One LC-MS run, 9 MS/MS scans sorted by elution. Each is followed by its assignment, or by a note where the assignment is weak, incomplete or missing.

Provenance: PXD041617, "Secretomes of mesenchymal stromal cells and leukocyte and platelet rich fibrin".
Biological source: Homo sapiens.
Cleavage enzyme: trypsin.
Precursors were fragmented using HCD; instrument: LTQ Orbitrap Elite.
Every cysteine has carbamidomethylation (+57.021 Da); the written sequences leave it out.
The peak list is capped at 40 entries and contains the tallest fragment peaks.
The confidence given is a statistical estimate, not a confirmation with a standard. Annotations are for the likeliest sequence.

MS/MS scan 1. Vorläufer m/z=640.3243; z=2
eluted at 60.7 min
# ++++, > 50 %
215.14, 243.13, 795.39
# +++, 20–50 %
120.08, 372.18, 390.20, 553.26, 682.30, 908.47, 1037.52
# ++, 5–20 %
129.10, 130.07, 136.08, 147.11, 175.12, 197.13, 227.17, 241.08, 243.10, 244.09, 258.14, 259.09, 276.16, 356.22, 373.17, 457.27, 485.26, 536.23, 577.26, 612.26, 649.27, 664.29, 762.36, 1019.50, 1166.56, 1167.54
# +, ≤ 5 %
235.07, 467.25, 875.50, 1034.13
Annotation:
129.10 y1-18
136.08 immonium Y
147.11 y1
215.14 a2
227.17 internal IL
241.08 internal EE-18
243.13 b2
244.09 internal NE
258.14 y2-18
259.09 internal EE
276.16 y2
356.22 internal EIL
372.18 b3
373.17 y3-17
390.20 y3
457.27 a4
467.25 b4-18
485.26 b4
553.26 y4
664.29 y5-18
682.30 y5
795.39 y6
908.47 y7
1019.50 y8-18
1037.52 y8
1166.56 y9
Call: LEEILEYNEK
ID confidence: 99%
Monoisotopic mass: 1278.6343 Da
Residues whose order the peaks leave open: none

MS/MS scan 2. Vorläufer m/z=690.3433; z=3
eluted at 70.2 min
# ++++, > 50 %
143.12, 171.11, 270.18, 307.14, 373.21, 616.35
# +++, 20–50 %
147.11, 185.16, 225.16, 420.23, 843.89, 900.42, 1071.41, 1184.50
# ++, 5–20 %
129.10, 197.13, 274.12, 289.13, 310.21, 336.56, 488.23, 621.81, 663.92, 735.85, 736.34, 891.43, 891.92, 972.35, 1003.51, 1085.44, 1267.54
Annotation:
129.10 y1-18
143.12 a2
147.11 y1
171.11 b2
197.13 internal VP
270.18 b3
274.12 internal LC
289.13 y2-18
307.14 y2
310.21 internal PVL
420.23 y3
616.35 y5
735.85 y12^2
843.89 y14^2
891.43 y15-18^2
891.92 y15-17^2
900.42 y15^2
1003.51 y8
Call: GLVLSEDNHTCQVPVLCK
ID confidence: 99%
Monoisotopic mass: 2068.0081 Da
Residues whose order the peaks leave open: G1-L2, S5-E6, D7-T10, C11-V13, P14-V15

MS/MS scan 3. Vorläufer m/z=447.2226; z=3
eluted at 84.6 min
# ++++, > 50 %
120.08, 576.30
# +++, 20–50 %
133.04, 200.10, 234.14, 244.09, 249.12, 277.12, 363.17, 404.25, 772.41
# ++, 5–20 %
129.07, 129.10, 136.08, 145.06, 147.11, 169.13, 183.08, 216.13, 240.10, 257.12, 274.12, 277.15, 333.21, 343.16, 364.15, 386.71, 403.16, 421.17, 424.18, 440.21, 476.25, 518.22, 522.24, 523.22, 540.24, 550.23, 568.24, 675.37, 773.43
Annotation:
120.08 immonium F
129.10 y1-18
145.06 b2
147.11 y1
216.13 y2-18
234.14 y2
244.09 internal GDA
249.12 internal FE-28
274.12 b3-18
277.12 internal FE
333.21 y3
343.16 internal VGDA
364.15 internal SFE
386.71 y8^2
403.16 b4-18
404.25 y4
421.17 b4
424.18 internal FEF
440.21 internal PVGDA
540.24 a5
550.23 b5-18
568.24 b5
576.30 y6
675.37 y7
772.41 y8
Call: GSFEFPVGDAVSK
ID confidence: 99%
Monoisotopic mass: 1338.6456 Da
Residues whose order the peaks leave open: G1-S2, F3-E4, G8-D9

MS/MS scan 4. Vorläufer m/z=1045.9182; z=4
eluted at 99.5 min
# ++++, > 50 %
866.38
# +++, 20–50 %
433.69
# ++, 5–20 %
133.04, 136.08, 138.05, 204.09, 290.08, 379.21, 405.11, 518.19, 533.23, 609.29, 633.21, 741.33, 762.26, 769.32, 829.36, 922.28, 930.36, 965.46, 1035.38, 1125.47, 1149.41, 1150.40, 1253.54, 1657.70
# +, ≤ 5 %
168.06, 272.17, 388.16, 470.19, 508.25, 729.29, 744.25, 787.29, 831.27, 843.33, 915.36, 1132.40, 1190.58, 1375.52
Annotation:
133.04 a1
136.08 immonium Y
290.08 b2
379.21 y3
388.16 internal CLN
405.11 b3
433.69 y7^2
508.25 y4
518.19 b4
533.23 internal PGSYQ
609.29 y5
633.21 b5
729.29 internal PDEQCV
744.25 b6-18
762.26 b6
769.32 y6
829.36 y14^2
866.38 y7
922.28 b7
965.46 y8
1035.38 b8
1125.47 y9
1132.40 b9-17
1149.41 b9
1253.54 y10
1657.70 y14
Call: CEDIDECLNPSTCPDEQCVNSPGSYQCVPCTEGFR
ID confidence: 99%
Monoisotopic mass: 4179.6319 Da
Residues whose order the peaks leave open: C1-E2, P10-S21, P22-Y25, G33-R35

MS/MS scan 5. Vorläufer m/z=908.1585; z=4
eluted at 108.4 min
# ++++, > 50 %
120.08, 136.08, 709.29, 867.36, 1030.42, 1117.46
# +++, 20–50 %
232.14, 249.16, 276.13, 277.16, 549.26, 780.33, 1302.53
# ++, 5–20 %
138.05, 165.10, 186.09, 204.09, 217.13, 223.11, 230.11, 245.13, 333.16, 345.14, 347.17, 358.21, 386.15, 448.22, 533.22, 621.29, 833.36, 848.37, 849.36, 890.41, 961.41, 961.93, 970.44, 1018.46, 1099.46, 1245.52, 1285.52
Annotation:
120.08 immonium F
136.08 immonium Y
217.13 internal FP-28
230.11 internal TQ
232.14 y2
245.13 internal FP
249.16 a2
276.13 internal QF
277.16 b2
333.16 internal FQG
345.14 internal TQD
347.17 y3
358.21 internal PFI
386.15 internal PCQ
448.22 y4
549.26 y5
621.29 b5
709.29 y6
780.33 y7
848.37 b15^2
849.36 y8-18
867.36 y8
961.93 b17-17^2
970.44 b17^2
1018.46 b18-17^2
1030.42 y9
1099.46 y10-18
1117.46 y10
1245.52 y11
1285.52 y12-17
1302.53 y12
Call: LYTQDGNADGKPCQFPFIFQGQSYSACTTDGR
ID confidence: 90%
Monoisotopic mass: 3628.5987 Da
Residues whose order the peaks leave open: L1-Y2, T3-D5, G6-F15, P16-F17, I18-Q20, G31-R32

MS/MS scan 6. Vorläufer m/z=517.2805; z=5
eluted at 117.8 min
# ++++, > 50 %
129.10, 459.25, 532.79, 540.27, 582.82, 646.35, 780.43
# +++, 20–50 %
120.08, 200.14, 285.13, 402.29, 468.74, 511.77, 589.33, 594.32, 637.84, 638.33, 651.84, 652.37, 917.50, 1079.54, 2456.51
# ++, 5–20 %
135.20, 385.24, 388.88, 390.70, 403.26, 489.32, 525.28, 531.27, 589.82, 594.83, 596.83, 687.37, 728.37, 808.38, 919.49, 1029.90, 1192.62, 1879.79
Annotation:
120.08 immonium F
129.10 y1-18
285.13 internal FH
385.24 b3
390.70 b6^2
402.29 y3
459.25 y7^2
489.32 y4
511.77 b8^2
531.27 b9-18^2
532.79 y8^2
540.27 b9^2
589.33 y9^2
596.83 b10^2
637.84 b11-17^2
646.35 b11^2
652.37 y5
687.37 y11-17^2
780.43 y6
917.50 y7
1079.54 b9
1192.62 b10
Call: (+42.01)-TKLEEHLEGIVNIFHQYSVRK
ID confidence: 99%
Monoisotopic mass: 2581.3653 Da
Residues whose order the peaks leave open: T1-L3, E4-H6, L7-E8, V19-K21

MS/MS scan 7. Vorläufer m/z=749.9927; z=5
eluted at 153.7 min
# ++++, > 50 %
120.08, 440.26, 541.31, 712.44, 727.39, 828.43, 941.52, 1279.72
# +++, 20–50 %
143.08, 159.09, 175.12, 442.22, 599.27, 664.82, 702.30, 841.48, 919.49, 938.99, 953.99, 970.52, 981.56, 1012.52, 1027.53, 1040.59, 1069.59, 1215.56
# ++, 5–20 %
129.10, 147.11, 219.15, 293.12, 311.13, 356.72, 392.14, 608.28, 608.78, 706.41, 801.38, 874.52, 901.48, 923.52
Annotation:
120.08 immonium F
159.09 immonium W
175.12 y1
440.26 y4
541.31 y5
727.39 y6
828.43 y7
901.48 b9-18
919.49 b9
941.52 y8
1040.59 y9
Call: ATGVFTTLQPGSSIPPYNTEVTETTIVITWTPAPR
ID confidence: 60%
Alternatives: none of these (prob. 40%)

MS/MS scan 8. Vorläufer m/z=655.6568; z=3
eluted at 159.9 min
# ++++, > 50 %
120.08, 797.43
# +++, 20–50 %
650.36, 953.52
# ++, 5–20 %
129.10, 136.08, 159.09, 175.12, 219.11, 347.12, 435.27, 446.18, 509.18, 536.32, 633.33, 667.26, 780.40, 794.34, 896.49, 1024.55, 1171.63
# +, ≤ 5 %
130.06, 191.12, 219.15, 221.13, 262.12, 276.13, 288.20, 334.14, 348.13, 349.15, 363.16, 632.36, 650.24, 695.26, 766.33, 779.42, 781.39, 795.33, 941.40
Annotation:
120.08 immonium F
136.08 immonium Y
159.09 immonium W
175.12 y1
191.12 internal FA-28
219.11 internal FA
262.12 internal FN
276.13 internal FAG
288.20 y2
347.12 internal CW
349.15 b3
363.16 internal FNT
435.27 y3
446.18 internal CWV
509.18 b4
536.32 y4
632.36 y5-18
633.33 y5-17
650.36 y5
695.26 b5
766.33 a6
779.42 y6-18
780.40 y6-17
794.34 b6
797.43 y6
896.49 y7
941.40 b7
953.52 y8
1024.55 y9
1171.63 y10
Call: YGQCWVFAGVFNTFLR
ID confidence: 99%
Monoisotopic mass: 1963.9403 Da
Residues whose order the peaks leave open: Y1-Q3

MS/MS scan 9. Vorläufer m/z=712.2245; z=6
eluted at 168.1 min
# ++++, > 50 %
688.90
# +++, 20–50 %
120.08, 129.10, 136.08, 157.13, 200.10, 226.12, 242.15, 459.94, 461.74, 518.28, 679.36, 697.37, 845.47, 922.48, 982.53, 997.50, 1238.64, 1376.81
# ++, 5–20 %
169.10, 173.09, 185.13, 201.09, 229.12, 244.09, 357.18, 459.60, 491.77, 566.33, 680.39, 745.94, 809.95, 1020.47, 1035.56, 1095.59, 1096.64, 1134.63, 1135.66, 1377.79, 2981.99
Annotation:
129.10 y1-18
136.08 immonium Y
157.13 internal LA-28
169.10 internal PA
173.09 internal AE-28
185.13 internal LA
200.10 internal AQ
201.09 internal AE
226.12 internal PQ
229.12 internal DL
242.15 internal QL
244.09 internal QD
357.18 internal DLQ
459.60 y12^3
459.94 y12^3 iso1
461.74 b8^2
491.77 y8^2
518.28 b9^2
566.33 b5
679.36 b6-18
680.39 y12-17^2
688.90 y12^2
697.37 b6
809.95 y14^2
845.47 y7
922.48 b8
982.53 y8
1035.56 b9
1134.63 b10
Call: TIHLTMPQLVLQGSYDLQDLLAQAELPAILHTELNLQK
ID confidence: 60%
Alternatives: none of these (prob. 40%)